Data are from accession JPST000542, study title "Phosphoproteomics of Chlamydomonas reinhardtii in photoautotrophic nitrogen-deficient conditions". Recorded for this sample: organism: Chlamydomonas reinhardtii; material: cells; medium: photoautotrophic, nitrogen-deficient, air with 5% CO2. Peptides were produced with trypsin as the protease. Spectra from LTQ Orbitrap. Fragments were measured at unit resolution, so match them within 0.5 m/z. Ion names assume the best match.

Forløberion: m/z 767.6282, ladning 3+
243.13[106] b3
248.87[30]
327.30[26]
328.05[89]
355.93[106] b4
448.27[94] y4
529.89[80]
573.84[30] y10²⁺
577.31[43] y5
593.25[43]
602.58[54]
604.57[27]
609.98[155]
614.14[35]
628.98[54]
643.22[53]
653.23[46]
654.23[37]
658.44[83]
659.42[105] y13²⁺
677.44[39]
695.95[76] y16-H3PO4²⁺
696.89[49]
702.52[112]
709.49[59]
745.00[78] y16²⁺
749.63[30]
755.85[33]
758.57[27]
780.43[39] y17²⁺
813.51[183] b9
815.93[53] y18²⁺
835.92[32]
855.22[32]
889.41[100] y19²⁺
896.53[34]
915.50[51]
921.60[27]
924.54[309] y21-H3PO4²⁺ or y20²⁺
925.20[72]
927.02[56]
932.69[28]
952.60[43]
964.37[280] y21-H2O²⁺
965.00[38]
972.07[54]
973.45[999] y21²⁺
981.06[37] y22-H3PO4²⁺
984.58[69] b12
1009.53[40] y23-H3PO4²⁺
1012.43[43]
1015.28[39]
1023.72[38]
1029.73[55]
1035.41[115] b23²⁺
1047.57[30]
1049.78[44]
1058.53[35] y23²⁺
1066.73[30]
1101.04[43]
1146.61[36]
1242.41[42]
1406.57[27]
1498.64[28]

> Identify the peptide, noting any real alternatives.
NAGLPAM[Oxidation]AAGGGGGGGDS[Phospho]DDEDTGR
How sure: 0.95
Could also be: none close

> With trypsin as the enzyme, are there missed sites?
No missed sites.

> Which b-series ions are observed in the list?
b3, b4, b9, b12 and b23.

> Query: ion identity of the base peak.
mz=973.45; ion=y21²⁺; description=the last 21 residues (PAMAAGGGGGGGDSDDEDTGR), charge 2+